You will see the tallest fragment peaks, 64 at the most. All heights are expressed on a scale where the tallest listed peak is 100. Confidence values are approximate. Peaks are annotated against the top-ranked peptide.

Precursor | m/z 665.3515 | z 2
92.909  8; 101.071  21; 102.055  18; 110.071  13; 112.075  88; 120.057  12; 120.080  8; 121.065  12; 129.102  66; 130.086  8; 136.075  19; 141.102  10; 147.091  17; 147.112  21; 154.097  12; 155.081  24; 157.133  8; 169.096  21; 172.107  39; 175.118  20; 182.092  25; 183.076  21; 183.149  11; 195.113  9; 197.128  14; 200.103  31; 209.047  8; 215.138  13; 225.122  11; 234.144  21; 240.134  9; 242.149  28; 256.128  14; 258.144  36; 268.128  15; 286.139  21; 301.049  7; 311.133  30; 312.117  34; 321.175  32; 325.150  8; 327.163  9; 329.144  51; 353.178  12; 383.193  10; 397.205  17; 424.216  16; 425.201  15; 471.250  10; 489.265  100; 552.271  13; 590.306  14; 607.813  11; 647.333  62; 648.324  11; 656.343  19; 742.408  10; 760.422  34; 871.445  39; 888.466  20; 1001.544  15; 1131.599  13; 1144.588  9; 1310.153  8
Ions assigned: 147.112 y1 +K; 234.144 y2 +S; 321.175 y3 +S; 489.265 y5 +PA; 590.306 y6 +T; 647.333 y7 +G; 760.422 y8 +L; 888.466 y9 +Q; 200.103 b2 +QA; 329.144 b3 +E; 129.102 y1-H2O; 130.086 y1-NH3; 471.250 y5-H2O; 742.408 y8-H2O; 871.445 y9-NH3; 182.092 b2-H2O; 183.076 b2-NH3; 311.133 b3-H2O; 312.117 b3-NH3; 424.216 b4-H2O; 425.201 b4-NH3; 552.271 b5-H2O; 101.071 a1; 172.107 a2; 656.343 prec-H2O^2+; 141.102 PA-CO internal; 169.096 PA internal; 242.149 IQ internal; 256.128 GTP internal; 327.163 GTPA internal; 102.055 imm(E)
Ranked matches: {"QAEIQLGTPASSK": "confident"}
Modifications: none; Elemental formula: C56H96N16O21; Matched intensity: 62%; Bonds covered: 10 of 12; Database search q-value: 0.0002; Protein's organism: Nitrospira moscoviensis; Residues whose order the peaks leave open: Q1-A2, P9-A10

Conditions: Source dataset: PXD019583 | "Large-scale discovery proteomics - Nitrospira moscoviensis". Species of origin: Nitrospira moscoviensis. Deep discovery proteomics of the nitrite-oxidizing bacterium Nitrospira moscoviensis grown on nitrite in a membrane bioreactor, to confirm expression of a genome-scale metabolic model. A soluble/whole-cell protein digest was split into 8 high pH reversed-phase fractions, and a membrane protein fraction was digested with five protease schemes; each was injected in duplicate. Peptides were produced with trypsin as the protease. Spectra were acquired on Q Exactive.